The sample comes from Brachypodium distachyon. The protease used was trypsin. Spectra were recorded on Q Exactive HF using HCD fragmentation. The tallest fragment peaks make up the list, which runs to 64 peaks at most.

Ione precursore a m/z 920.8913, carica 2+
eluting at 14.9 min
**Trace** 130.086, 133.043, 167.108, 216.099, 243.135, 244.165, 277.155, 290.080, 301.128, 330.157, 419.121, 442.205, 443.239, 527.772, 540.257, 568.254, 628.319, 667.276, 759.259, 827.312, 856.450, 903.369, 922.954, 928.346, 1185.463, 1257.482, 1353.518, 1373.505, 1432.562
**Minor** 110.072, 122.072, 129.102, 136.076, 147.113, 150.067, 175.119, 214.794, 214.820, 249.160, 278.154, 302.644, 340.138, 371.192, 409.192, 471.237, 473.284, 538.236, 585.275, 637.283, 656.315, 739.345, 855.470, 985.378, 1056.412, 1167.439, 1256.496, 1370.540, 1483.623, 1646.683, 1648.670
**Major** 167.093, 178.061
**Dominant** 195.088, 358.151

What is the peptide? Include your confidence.
GHYLNAT[Formyl]AGTC[Carbamidomethyl]EEMMK (good, 90%)

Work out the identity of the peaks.
m/z 195.088: b2
m/z 358.151: b3
m/z 167.093: a2
m/z 1370.540: y12
m/z 129.102: y1-H2O
m/z 471.237: b4
m/z 147.113: y1
m/z 278.154: y2
m/z 1646.683: y14
m/z 1483.623: y13
m/z 409.192: y3
m/z 1256.496: y11
m/z 985.378: y8
m/z 340.138: b3-H2O
m/z 1167.439: y10-H2O
m/z 110.072: immonium H
m/z 656.315: b6
m/z 585.275: b5
m/z 136.076: immonium Y
m/z 1056.412: y9
m/z 538.236: y4
m/z 249.160: internal-YL-CO
m/z 130.086: y1-NH3
m/z 827.312: y6
m/z 568.254: b5-NH3
m/z 667.276: y5
m/z 443.239: a4
m/z 419.121: internal-C[Carbamidomethyl]EE
m/z 301.128: internal-HY
m/z 628.319: a6
m/z 133.043: immonium C(cam)
m/z 1353.518: y12-NH3
m/z 330.157: a3
m/z 290.080: internal-C[Carbamidomethyl]E
m/z 277.155: internal-YL
m/z 1185.463: y10

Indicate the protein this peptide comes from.
Ribulose bisphosphate carboxylase large chain (rbcL, B3TN59), residues 237 to 252 (not unique: other genes encoding it, 3).

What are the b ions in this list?
b2, b3, b4, b5 and b6.

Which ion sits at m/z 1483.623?
The m/z 1483.623 peak is y13, meaning the last 13 residues (LNATAGTCEEMMK), charge 1+.

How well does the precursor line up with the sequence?
A theoretical m/z of 920.8868 puts the error at +4.9 ppm.